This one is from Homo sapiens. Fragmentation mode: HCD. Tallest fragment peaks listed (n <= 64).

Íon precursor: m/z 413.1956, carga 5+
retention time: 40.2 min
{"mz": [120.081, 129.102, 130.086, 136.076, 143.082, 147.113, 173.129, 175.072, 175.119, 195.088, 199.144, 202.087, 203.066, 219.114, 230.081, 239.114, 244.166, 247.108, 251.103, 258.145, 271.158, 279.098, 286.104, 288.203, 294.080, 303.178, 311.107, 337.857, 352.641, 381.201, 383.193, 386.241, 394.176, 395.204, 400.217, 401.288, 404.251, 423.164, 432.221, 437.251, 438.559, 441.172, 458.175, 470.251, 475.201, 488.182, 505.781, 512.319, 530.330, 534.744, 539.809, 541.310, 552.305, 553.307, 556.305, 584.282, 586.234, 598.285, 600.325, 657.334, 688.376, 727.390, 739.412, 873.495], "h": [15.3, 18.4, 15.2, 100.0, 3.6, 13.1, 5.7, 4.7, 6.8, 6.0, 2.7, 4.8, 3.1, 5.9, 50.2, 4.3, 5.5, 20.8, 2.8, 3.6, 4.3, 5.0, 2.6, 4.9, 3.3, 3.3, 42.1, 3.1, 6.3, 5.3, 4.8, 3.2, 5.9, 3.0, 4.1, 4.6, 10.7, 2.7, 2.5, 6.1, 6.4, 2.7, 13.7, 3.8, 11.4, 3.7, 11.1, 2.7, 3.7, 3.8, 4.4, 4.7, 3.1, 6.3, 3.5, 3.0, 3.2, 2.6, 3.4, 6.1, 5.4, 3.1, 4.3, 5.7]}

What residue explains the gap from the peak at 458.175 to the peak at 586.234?
Gap: 128.059 | Match: glutamine (Q) | Residue mass: 128.059

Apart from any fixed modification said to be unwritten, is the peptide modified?
Yes. To report: oxidation on M2.

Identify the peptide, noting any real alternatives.
YM[Oxidation]FQYDSTHGKFHGTVK
Chance of being right: 99%

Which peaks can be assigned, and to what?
{"120.081": "imm F", "129.102": "y_1-H2O+", "130.086": "y_1-NH3+", "136.076": "imm Y", "147.113": "y_1+", "175.072": "int DS-CO", "195.088": "int HG", "203.066": "int DS", "239.114": "int TH", "247.108": "b_2-CH4SO+", "251.103": "int YD-CO", "258.145": "int GTV", "271.158": "y_5++", "279.098": "int YD", "311.107": "b_2+", "386.241": "y_4-H2O+", "394.176": "b_3-CH4SO+", "395.204": "int HGTV", "400.217": "y_11+++", "404.251": "y_4+", "437.251": "y_8++", "438.559": "y_12+++", "441.172": "int DSTH", "458.175": "b_3+", "470.251": "int HGKF", "505.781": "y_9++", "541.310": "y_5+", "556.305": "y_10++", "586.234": "b_4+", "657.334": "y_12++", "688.376": "y_6+", "873.495": "y_8+"}